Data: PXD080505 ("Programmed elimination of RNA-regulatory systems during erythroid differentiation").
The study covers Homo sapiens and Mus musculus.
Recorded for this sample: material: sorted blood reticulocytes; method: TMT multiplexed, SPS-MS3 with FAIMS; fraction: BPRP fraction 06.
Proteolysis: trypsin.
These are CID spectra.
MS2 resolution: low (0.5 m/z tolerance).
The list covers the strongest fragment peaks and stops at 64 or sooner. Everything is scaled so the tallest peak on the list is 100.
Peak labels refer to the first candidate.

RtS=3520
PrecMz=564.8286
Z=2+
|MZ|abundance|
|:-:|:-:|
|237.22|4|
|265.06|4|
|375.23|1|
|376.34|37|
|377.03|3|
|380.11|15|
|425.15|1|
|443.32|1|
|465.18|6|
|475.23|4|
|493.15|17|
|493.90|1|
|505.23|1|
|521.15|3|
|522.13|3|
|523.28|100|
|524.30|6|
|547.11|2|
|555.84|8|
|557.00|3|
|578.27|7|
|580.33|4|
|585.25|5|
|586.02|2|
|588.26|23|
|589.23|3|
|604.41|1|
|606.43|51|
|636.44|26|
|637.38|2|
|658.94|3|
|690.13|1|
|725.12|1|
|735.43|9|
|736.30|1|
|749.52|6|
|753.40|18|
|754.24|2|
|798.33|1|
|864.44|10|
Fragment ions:
ion	m/z
y1	376.34
y2	523.28
y3	636.44
y4	749.52
y5	864.44
b2	265.06
b3	380.11
b4	493.15
b5	606.43
b6	753.40
b4-H2O	475.23
b5-H2O	588.26
b6-H2O	735.43
a2	237.22
a4	465.18
a5	578.27
precursor-H2O^2	555.84
y2+i	524.30
b5-H2O+i	589.23
y3+i	637.38
b6-H2O+i	736.30
b6+i	754.24
Best match: TYDLLFK[TMT6plex] (prob. 0.99)
Molecular formula: C52[13C]4H86N9[15N]O14
Precursor mass error: -0.3 ppm
Explained intensity: 90%
Bond coverage: 5 of 6